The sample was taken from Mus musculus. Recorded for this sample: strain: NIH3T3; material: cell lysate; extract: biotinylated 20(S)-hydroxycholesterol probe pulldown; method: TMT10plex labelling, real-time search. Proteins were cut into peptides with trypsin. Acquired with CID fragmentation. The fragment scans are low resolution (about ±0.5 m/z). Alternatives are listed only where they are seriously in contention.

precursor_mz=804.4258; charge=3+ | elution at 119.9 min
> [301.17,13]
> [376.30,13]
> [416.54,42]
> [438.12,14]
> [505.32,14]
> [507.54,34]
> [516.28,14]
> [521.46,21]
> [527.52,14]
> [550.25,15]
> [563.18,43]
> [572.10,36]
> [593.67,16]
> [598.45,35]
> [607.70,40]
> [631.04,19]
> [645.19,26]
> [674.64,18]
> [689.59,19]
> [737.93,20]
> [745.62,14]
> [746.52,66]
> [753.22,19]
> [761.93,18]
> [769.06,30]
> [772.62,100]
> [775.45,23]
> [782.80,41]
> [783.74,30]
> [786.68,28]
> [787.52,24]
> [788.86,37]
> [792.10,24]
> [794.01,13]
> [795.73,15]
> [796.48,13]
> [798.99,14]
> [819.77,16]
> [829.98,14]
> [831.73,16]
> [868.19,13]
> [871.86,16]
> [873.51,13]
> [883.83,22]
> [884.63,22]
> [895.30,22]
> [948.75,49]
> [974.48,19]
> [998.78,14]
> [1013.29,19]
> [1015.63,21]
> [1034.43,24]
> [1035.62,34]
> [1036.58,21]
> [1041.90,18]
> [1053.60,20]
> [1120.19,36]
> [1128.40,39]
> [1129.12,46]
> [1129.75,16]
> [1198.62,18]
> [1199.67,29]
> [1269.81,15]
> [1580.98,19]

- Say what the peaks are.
  416.54 → b3++
516.28 → y4
521.46 → b5++
572.10 → b6++
607.70 → b7++
645.19 → y5
819.77 → b10++
883.83 → b11++
948.75 → b12++
1034.43 → y15++
1035.62 → y8
1036.58 → y8 iso1
1198.62 → y9

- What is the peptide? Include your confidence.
  (tmt)-DK(tmt)EPLTAYNFEEQVNR (99%)

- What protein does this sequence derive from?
  Multiple inositol polyphosphate phosphatase 1 (Minpp1, Q9Z2L6), residues 380 to 395.